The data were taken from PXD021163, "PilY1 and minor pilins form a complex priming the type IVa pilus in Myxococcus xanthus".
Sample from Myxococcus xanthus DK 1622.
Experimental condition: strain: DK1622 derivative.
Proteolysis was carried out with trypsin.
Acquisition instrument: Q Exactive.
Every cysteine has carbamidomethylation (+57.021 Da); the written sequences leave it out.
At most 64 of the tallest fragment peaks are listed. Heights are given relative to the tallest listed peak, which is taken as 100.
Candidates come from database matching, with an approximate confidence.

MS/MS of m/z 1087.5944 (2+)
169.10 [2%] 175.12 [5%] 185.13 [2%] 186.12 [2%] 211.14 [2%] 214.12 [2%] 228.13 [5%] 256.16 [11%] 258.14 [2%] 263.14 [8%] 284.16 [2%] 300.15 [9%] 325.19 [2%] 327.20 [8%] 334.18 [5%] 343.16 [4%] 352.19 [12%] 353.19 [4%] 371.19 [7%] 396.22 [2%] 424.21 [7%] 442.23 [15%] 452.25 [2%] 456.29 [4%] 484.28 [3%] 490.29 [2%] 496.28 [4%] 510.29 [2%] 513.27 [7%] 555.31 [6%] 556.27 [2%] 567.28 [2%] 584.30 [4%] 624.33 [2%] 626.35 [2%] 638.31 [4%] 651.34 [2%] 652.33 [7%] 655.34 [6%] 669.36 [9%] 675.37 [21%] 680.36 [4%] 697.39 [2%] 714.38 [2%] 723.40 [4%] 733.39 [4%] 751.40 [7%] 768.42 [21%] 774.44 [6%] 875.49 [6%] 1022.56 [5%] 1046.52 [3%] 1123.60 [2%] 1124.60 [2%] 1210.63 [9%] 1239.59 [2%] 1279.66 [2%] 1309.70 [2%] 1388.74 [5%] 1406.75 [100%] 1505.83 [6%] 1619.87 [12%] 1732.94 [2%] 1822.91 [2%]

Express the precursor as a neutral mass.
Evaluating 2 × (m/z − 1.00728) gives 2173.174 Da.

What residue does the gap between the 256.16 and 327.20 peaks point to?
Measured gap 71.04 versus residue mass 71.04: a match to alanine (A).

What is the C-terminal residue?
K, lysine.

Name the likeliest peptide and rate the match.
AALADLNVPVSTFTVGQETLK (confident)

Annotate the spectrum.
490.29 y4; 675.37 y6; 774.44 y7; 875.49 y8; 1022.56 y9; 1123.60 y10; 1210.63 y11; 1309.70 y12; 1406.75 y13; 1505.83 y14; 1619.87 y15; 1732.94 y16; 256.16 b3; 327.20 b4; 442.23 b5; 555.31 b6; 669.36 b7; 768.42 b8; 1388.74 y13-18; 424.21 b5-18; 651.34 b7-18; 652.33 b7-17; 751.40 b8-17; 185.13 int(AL); 186.12 int(NV-28); 214.12 int(NV); 228.13 int(LN); 258.14 int(TVG); 284.16 int(PVS); 300.15 int(LAD); 343.16 int(DLN); 371.19 int(ALAD); 1124.60 y10 M+1

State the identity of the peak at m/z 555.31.
The signal at m/z 555.31 is annotated b6: the first 6 residues (AALADL), charge 1+.

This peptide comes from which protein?
Putative glutamine amidotransferase domain-containing protein (MXAN_5863, Q1D023), residues 199 to 219.

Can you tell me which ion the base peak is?
At m/z 1406.75 the ion is y13, which denotes the last 13 residues (PVSTFTVGQETLK), charge 1+.